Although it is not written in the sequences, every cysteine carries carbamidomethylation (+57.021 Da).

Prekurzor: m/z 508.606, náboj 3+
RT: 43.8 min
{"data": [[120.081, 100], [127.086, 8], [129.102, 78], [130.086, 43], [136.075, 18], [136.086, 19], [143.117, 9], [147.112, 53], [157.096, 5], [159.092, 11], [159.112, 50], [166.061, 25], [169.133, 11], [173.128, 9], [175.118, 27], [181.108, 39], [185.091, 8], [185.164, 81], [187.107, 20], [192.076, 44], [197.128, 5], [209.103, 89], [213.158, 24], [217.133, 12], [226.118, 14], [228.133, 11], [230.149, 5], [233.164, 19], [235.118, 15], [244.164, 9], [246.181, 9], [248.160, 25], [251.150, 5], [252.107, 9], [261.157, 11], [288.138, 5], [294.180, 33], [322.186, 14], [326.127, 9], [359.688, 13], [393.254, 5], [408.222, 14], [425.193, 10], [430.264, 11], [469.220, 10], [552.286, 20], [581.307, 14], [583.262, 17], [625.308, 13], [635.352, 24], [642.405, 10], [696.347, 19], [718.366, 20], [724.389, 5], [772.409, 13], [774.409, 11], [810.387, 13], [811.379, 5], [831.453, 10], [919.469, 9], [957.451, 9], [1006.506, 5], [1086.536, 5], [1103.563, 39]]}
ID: VIAHPSFHNINFK, very high
Modifications: none
Calculated monoisotopic mass: 1522.8045 Da
Intensity explained: 47%
Bond coverage: 10 of 12
Observed mass: 1522.796 Da
Order not shown by the fragments: V1-I2, A3-H4
Peaks accounted for:
147.112 → y1
294.180 → y2
408.222 → y3
261.157 → y4²⁺
635.352 → y5
772.409 → y6
919.469 → y7
1006.506 → y8
1103.563 → y9
552.286 → y9²⁺
213.158 → b2
129.102 → y1-H2O
130.086 → y1-NH3
1086.536 → y9-NH3
185.164 → a2
322.186 → internal-IAH
469.220 → internal-HPSF
583.262 → internal-PSFHN
696.347 → internal-PSFHNI
120.081 → imm(F)

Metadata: Sample: Mus musculus. Sample conditions: material: male germ cells; fraction: fraction 5. Protease for the digest: trypsin. Spectra from Q Exactive HF, fragmentation method HCD.